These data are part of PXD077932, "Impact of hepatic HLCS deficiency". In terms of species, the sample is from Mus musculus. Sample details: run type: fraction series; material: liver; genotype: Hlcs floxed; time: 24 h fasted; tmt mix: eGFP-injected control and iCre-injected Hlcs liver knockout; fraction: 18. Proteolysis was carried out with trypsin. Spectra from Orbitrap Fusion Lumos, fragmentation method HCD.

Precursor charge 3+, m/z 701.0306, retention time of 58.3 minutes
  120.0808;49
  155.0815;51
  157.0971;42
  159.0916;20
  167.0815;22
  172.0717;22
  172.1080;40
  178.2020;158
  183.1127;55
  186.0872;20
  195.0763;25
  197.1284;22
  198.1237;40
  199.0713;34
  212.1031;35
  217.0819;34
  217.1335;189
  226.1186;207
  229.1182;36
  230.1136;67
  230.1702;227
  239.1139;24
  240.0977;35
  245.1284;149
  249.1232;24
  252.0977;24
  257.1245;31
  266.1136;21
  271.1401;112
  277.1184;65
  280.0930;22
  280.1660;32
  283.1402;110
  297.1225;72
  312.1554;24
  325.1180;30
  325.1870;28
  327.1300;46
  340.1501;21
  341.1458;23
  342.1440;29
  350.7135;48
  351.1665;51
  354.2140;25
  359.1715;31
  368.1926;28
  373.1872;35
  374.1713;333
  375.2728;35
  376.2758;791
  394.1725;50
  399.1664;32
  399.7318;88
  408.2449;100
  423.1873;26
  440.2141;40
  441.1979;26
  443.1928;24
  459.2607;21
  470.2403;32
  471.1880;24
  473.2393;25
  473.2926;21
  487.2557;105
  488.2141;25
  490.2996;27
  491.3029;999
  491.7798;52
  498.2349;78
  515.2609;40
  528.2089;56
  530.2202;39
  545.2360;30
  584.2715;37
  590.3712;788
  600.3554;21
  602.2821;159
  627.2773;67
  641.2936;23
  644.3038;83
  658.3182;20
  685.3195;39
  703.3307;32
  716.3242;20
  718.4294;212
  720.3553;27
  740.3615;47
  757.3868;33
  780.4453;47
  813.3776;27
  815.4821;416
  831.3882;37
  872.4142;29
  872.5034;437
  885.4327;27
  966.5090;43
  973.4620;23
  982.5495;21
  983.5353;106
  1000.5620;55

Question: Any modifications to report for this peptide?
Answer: Yes, namely a TMT 6/10/11-plex tag on K17.

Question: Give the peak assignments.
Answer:
- 376.2758: y1 +K(+229.16)
- 491.3029: y2 +D
- 590.3712: y3 +V
- 718.4294: y4 +Q
- 815.4821: y5 +P
- 408.2449: y5^2
- 872.5034: y6 +G
- 1000.5620: y7 +Q
- 157.0971: b2 +VG
- 271.1401: b3 +N
- 368.1926: b4 +P
- 515.2609: b5 +F
- 644.3038: b6 +E
- 757.3868: b7 +L
- 872.4142: b8 +D
- 973.4620: b9 +T
- 473.2926: y2-H2O
- 350.7135: y4-H2O^2
- 399.7318: y5-NH3^2
- 982.5495: y7-H2O
- 983.5353: y7-NH3
- 491.7798: y7-H2O^2
- 351.1665: b4-NH3
- 498.2349: b5-NH3
- 627.2773: b6-NH3
- 740.3615: b7-NH3
- 155.0815: internal GP
- 172.0717: internal GN
- 186.0872: internal QG
- 198.1237: internal PQ-CO
- 199.0713: internal DT-H2O
- 212.1031: internal NP
- 217.0819: internal DT
- 217.1335: internal PF-CO
- 226.1186: internal PQ
- 229.1182: internal LD
- 230.1136: internal TQ
- 245.1284: internal PF
- 249.1232: internal FE-CO
- 257.1245: internal QQ
- 277.1184: internal FE
- 283.1402: internal QGP
- 325.1870: internal PQV
- 359.1715: internal NPF
- 374.1713: internal PFE
- 440.2141: internal PQVD
- 487.2557: internal PFEL
- 488.2141: internal NPFE
- 602.2821: internal PFELD
- 703.3307: internal PFELDT
- 120.0808: imm(F)
- 230.1702: intact tag

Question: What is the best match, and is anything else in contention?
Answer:
* VGNPFELDTQQGPQVDK(+229.16), high

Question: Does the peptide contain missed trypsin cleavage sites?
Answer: Zero.